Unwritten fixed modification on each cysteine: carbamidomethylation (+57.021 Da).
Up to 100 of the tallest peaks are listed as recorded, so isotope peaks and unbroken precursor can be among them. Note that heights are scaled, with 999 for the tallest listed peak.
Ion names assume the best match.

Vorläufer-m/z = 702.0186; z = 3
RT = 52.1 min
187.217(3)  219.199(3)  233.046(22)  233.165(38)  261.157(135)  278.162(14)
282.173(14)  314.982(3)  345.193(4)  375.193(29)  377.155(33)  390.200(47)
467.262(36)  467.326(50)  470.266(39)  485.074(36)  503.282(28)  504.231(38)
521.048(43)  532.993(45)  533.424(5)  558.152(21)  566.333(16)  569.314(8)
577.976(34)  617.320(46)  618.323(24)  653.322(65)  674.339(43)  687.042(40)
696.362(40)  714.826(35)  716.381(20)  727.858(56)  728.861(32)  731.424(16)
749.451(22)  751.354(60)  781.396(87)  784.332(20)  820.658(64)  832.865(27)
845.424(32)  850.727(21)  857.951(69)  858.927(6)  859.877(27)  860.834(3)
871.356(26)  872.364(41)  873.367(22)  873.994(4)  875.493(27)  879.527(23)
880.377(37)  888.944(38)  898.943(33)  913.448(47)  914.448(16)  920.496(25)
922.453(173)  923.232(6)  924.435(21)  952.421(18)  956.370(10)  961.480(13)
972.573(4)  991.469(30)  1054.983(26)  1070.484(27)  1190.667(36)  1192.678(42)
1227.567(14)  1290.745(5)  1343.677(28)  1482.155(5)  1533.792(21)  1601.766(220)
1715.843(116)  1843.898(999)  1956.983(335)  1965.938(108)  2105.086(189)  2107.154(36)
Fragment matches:
784.332 → y6
871.356 → y7 +S
1227.567 → y10 +LDK
727.858 → y12^2 +NI
1601.766 → y13 +F
1843.898 → y15 +EL
922.453 → y15^2
1956.983 → y16 +I
261.157 → b2 +FI
390.200 → b3 +E
503.282 → b4 +L
913.448 → y15-H2O^2
716.381 → b12-H2O^2
1533.792 → b13-NH3
233.165 → a2
Putative peptide: FIELFNILDKSETYDEK (0.99)
Mods: none | Elemental formula: C97H146N20O32 | Calculated monoisotopic mass: 2103.0412 Da | Backbone bonds with an ion: 8 of 16 | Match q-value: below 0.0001 | Measured neutral mass: 2103.034 Da | Order not shown by the fragments: N6-I7, L8-K10, E12-K17

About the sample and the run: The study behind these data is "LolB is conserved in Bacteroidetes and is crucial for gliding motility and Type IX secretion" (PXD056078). Material from Flavobacterium johnsoniae was analysed. The proteins had been digested by trypsin. Instrument: timsTOF Pro.